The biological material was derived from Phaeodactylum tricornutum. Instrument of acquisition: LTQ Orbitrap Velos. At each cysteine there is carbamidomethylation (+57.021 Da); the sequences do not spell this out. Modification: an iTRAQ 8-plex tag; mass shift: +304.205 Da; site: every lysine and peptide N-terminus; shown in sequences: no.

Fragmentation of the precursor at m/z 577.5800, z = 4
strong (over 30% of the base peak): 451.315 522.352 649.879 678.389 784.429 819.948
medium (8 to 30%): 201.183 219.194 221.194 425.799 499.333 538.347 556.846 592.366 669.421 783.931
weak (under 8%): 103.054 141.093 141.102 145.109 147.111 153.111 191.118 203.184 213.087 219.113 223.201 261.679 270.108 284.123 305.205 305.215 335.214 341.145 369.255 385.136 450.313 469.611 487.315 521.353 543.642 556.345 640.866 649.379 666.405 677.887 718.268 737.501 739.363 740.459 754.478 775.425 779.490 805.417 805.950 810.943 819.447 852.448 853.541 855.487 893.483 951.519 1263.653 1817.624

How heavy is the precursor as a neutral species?
(m/z − 1.00728) × 4 = 2306.291 Da.

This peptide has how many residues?
Its length is 13 residues.

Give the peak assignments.
internal-AF-CO (191.118), internal-PD (213.087), internal-AF (219.113), y2^2 (261.679), internal-DGP (270.108), internal-PDA (284.123), whole tag (305.215), y3^2 (335.214), internal-ADGP (341.145), b1^2 (369.255), internal-DGPD (385.136), b2^2 (425.799), y1 (451.315), b3^2 (499.333), y2 (522.352), b4^2 (556.846), b5^2 (592.366), b6-H2O^2 (640.866), b6^2 (649.879), y3 (669.421), b7^2 (678.389), b1 (737.501), y4 (740.459), b9-H2O^2 (775.425), b9^2 (784.429), b10-H2O^2 (810.943), b10^2 (819.948), y5 (855.487), b11^2 (893.483)

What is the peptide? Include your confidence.
KIFDADGPDAFAK (99%)

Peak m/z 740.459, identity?
The ion y4 accounts for m/z 740.459: the last 4 residues (AFAK), charge 1+.